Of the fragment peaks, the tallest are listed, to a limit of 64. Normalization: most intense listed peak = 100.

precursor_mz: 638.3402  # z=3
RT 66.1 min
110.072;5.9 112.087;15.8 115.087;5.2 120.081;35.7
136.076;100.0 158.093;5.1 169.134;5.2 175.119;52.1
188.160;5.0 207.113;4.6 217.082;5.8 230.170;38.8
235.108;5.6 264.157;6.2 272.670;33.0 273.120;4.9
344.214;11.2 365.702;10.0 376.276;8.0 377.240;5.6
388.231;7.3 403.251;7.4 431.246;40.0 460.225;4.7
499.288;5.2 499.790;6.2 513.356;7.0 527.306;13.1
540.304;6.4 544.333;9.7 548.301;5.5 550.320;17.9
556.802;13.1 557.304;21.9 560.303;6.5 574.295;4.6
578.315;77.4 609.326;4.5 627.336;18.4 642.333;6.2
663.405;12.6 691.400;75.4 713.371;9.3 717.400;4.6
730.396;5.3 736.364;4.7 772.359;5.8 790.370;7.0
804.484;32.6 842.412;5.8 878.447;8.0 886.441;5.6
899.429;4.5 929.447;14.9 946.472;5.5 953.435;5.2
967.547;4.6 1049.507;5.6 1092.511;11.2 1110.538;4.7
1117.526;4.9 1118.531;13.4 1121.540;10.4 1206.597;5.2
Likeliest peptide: [+229.1629]-NSFLLYSEADNVRR
Posterior probability: 99%
Formula: C81[13C]4H134N23[15N]O26 | Calculated mass: 1912.0006 Da | Precursor error: -0.9 ppm | Bonds covered: 9 of 13 | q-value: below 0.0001 | Source protein: Transcription termination factor 5, mitochondrial (mTerf5, Q9VEB4) | Protein positions: 254-267 | Taxon: Drosophila melanogaster | Neutral mass: 1911.999 Da | Stretches of unproven order: S7-E8, A9-D10, N11-R13
Ion assignments:
mz,ion
175.119,y1
544.333,y4
272.670,y4++
730.396,y6
365.702,y6++
946.472,y8
344.214,b1
431.246,b2
578.315,b3
691.400,b4
804.484,b5
967.547,b6
158.093,y1-NH3
527.306,y4-NH3
264.157,y4-NH3++
642.333,y5-NH3
713.371,y6-NH3
842.412,y7-NH3
929.447,y8-NH3
1092.511,y9-NH3
560.303,b3-H2O
403.251,a2
550.320,a3
663.405,a4
207.113,internal SF-CO
217.082,internal SE
235.108,internal SF
112.087,R-NH3 immonium
120.081,F immonium
136.076,Y immonium
230.170,intact tag

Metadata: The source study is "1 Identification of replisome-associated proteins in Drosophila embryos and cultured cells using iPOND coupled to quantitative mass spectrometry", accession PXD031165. Organism(s): Drosophila melanogaster. The protease used was trypsin. Fragmentation used: HCD.